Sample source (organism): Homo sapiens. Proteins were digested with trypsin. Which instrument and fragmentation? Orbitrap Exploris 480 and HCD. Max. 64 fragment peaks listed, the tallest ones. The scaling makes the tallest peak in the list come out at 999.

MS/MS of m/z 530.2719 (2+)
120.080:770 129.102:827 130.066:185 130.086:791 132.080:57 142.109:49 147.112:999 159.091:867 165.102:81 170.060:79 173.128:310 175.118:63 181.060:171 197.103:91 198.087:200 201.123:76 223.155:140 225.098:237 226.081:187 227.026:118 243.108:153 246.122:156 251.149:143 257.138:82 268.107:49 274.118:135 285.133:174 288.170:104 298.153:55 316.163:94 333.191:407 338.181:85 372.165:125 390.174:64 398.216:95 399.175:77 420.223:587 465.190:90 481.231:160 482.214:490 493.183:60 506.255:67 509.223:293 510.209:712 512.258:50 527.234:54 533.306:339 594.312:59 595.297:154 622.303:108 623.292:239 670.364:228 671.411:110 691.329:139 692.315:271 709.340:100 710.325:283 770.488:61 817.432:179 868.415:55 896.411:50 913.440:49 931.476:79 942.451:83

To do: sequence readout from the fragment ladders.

With m/z 530.2719 and charge 2+, the precursor has a neutral mass of 1058.529 Da.

The y series is read from the C-terminus and starts from water plus a proton (19.018):
y1 147.112: +128.094 = K
y2 333.191: +186.079 = W
y3 420.223: +87.032 = S
y4 533.306: +113.083 = L/I
y5 670.364: +137.058 = H
y6 817.432: +147.068 = F
y7 931.476: +114.044 = N
Whole peptide (MH+) minus the last y ion: 128.06 = Q

From the N-terminus, the b series, with one proton (1.007) as its origin:
b2 243.108: +242.101 = a mass that would fit N + Q
b3 390.174: +147.066 = F
b4 527.234: +137.060 = H

Peptide: QNFHISWK | calculated mass: 1058.530 Da. Telling L from I takes more than these masses.

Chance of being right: 99%
What each peak is: 120.080 immonium F; 129.102 y1-H2O; 130.086 y1-NH3; 147.112 y1; 159.091 immonium W; 173.128 internal IS-CO; 201.123 internal IS; 223.155 internal HI-CO; 225.098 b2-H2O; 226.081 b2-NH3; 243.108 b2; 246.122 internal SW-CO; 251.149 internal HI; 257.138 internal FH-CO; 274.118 internal SW; 285.133 internal FH; 316.163 y2-NH3; 333.191 y2; 338.181 internal HIS; 372.165 b3-H2O; 390.174 b3; 398.216 internal FHI; 399.175 internal NFH; 420.223 y3; 509.223 b4-H2O; 510.209 b4-NH3; 512.258 internal NFHI; 527.234 b4; 533.306 y4; 622.303 b5-H2O; 623.292 b5-NH3; 670.364 y5; 709.340 b6-H2O; 710.325 b6-NH3; 817.432 y6; 931.476 y7